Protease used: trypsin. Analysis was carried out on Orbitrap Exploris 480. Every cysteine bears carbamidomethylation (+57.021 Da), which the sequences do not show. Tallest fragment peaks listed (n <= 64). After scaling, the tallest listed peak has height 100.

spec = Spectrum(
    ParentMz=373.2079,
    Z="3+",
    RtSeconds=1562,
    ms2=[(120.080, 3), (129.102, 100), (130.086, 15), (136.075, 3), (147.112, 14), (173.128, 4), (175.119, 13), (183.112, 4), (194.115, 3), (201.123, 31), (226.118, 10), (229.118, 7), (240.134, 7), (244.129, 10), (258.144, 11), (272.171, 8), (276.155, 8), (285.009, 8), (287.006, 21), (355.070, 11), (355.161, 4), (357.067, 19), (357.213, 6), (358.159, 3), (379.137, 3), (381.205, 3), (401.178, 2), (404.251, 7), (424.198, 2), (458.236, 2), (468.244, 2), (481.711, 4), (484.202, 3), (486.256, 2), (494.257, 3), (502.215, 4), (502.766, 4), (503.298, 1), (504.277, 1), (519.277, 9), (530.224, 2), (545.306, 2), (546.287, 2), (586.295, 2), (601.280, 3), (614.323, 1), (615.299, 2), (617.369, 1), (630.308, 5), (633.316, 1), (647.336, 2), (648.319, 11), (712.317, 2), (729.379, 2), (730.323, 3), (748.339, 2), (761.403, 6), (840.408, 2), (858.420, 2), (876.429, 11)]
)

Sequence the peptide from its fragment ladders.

The neutral mass is 1116.602 Da for the 3+ precursor at m/z 373.2079.

y ladder as read from the C-terminus, with water plus a proton (19.018) as the base:
y1 147.112: +128.094 = K
y2 276.155: +129.043 = E
y3 404.251: +128.096 = K
y4 519.277: +115.026 = D
y5 648.319: +129.042 = E
y6 761.403: +113.084 = L/I
y7 876.429: +115.026 = D
MH+ minus the last y ion: 241.18 = a gap consistent with K + L/I

Result: [gap 241.18]DLEDKEK, incomplete where a mass is shown. L is written for L/I.

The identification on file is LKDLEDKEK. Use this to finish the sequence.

Gap 241.18 -> LK (241.179)
Peptide mass: 1116.603 Da (calculated).

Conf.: almost certain
Fragment annotation:
- y(1), 147.11
- y(2), 276.16
- y(3), 404.25
- y(4), 519.28
- y(5), 648.32
- y(6), 761.40
- y(6)++, 381.21
- y(7), 876.43
- y(8)++, 502.77
- b(3), 357.21
- b(8)++, 486.26
- y(1)-H2O, 129.10
- y(1)-NH3, 130.09
- y(2)-H2O, 258.14
- y(3)-NH3++, 194.12
- y(5)-H2O, 630.31
- y(7)-H2O, 858.42
- y(8)-NH3++, 494.26
- int(DLE), 358.16
- int(EDKE), 502.22